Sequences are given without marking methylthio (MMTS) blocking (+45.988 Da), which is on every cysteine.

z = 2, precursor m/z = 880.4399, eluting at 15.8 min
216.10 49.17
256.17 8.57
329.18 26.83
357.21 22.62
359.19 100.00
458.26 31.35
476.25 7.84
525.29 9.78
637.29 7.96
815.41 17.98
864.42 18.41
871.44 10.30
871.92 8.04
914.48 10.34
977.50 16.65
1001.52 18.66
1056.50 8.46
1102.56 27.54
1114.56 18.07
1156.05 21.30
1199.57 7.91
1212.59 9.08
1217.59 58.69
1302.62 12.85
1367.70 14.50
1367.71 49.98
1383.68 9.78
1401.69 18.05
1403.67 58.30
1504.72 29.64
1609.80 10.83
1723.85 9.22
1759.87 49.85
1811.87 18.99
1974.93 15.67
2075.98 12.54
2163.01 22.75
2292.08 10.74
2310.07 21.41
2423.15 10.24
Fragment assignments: y3+ at 359.19, y4+ at 458.26, y7+ at 815.41, y8+ at 914.48, y9+ at 1001.52, y10+ at 1102.56, y11+ at 1217.59, y12+ at 1403.67, y13+ at 1504.72, b3+ at 256.17, b4+ at 357.21, b12+ at 1302.62, b13+ at 1401.69, y11-H2O+ at 1199.57, b5-H2O+ at 525.29, b10-H2O+ at 1056.50, b13-H2O+ at 1383.68, precursor-H2O++ at 871.44, precursor-NH3++ at 871.92, precursor+ at 1759.87
Hits:
- AALTWDTSVEEVVPDK (confidence 0.99)
Modifications: none
Molecular formula: C78H122N18O28
Error: -1.3 ppm
Matched intensity: 58%
Organism: Trypanosoma brucei
Observed mass: 1758.865 Da
Probable second peptide in the scan: SQIFSTYSDNQPGVHIQVFEGER [z=3] - b2+ at 216.10, b3+ at 329.18, b4+ at 476.25, y5+ at 637.29, y7+ at 864.42, y8+ at 977.50, y9+ at 1114.56, y12+ at 1367.71, y16+ at 1811.87, y17+ at 1974.93, y18+ at 2075.98, y19+ at 2163.01, y20+ at 2310.07, y21+ at 2423.15

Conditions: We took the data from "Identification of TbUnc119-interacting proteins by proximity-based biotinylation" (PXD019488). Source organism: Trypanosoma brucei. Sample conditions: strain: procyclic form; material: cells; genotype: N-terminal BioID2 fusion of TbUnc119 (3HA-BioID2-TbUnc119), cumate-inducible; treatment: proximity biotinylation bait: TbUnc119; extract: streptavidin affinity-purified biotinylated proteins, on-bead trypsin digest. Protein digestion was performed with trypsin. Mass spectrometer used: TripleTOF 5600.